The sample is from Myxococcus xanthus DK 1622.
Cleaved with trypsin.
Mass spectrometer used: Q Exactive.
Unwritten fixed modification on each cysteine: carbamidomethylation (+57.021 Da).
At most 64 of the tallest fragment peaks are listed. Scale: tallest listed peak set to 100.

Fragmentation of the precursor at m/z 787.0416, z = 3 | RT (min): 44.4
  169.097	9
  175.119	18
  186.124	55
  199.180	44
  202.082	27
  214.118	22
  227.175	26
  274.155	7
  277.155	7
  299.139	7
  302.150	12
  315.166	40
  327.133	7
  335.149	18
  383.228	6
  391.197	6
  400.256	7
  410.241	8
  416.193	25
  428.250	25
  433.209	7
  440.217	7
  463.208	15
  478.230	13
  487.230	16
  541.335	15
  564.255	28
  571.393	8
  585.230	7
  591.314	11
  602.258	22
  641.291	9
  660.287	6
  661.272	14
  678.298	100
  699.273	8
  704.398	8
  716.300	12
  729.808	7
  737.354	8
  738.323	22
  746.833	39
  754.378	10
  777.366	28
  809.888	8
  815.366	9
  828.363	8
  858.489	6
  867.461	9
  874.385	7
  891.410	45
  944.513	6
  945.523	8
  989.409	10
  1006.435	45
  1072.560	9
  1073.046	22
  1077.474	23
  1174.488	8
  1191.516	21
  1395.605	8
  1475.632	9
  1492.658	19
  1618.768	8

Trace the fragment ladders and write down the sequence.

The precursor has m/z 787.0416 and charge 3+, which gives a neutral mass of 2358.103 Da.

y ions in order from the C-terminus, measured from water plus a proton (19.018):
y1 175.119: +156.101 = R
y2 335.149: +160.030 = C(+57.02)
y3 463.208: +128.059 = Q
y4 564.255: +101.047 = T
y5 678.298: +114.043 = N
y6 777.366: +99.068 = V
y7 891.410: +114.044 = N
y8 1006.435: +115.025 = D
y9 1077.474: +71.039 = A
y10 1191.516: +114.042 = N
y12 1395.605: +204.089 = a mass that would fit F + G
y13 1492.658: +97.053 = P
Beyond the last y ion, up to the whole peptide (MH+): 866.45 = a gap of unknown composition

b ions read from the N-terminal end; the starting point is a proton (1.007):
b2 227.175: +226.168 = a gap consistent with L/I + L/I
b4 428.250: +201.075 = a mass that would fit N + S
b5 541.335: +113.085 = L/I
b6 704.398: +163.063 = Y
b7 867.461: +163.063 = Y

These steps get as far as {226.168}{201.075}LYYP{204.089}NADNVNTQCR, leaving the gaps open. Read L as L or I.

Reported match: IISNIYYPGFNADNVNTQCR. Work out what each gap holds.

II weighs 226.168, for the gap of 226.168.
SN weighs 201.075, for the gap of 201.075.
GF weighs 204.090, for the gap of 204.089.
Total: 2358.106 Da calculated, 2358.103 Da from the precursor.

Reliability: 99%
Identified fragments: 175.119 (y1+), 186.124 (NV-CO internal), 199.180 (a2+), 202.082 (SN internal), 214.118 (NV internal), 227.175 (b2+), 277.155 (IY internal), 299.139 (YY-CO internal), 302.150 (PGF internal), 315.166 (ISN internal), 327.133 (YY internal), 335.149 (y2+), 391.197 (NIY internal), 400.256 (a4+), 410.241 (b4-H2O+), 416.193 (PGFN internal), 428.250 (b4+), 440.217 (IYY internal), 463.208 (y3+), 478.230 (SNIY internal), 487.230 (PGFNA internal), 541.335 (b5+), 564.255 (y4+), 602.258 (PGFNAD internal), 660.287 (y5-H2O+), 661.272 (y5-NH3+), 678.298 (y5+), 704.398 (b6+), 738.323 (y13-NH3++), 746.833 (y13++), 777.366 (y6+), 828.363 (y14++), 867.461 (b7+), 874.385 (y7-NH3+), 891.410 (y7+), 989.409 (y8-NH3+), 1006.435 (y8+), 1077.474 (y9+), 1174.488 (y10-NH3+), 1191.516 (y10+), 1395.605 (y12+), 1475.632 (y13-NH3+), 1492.658 (y13+)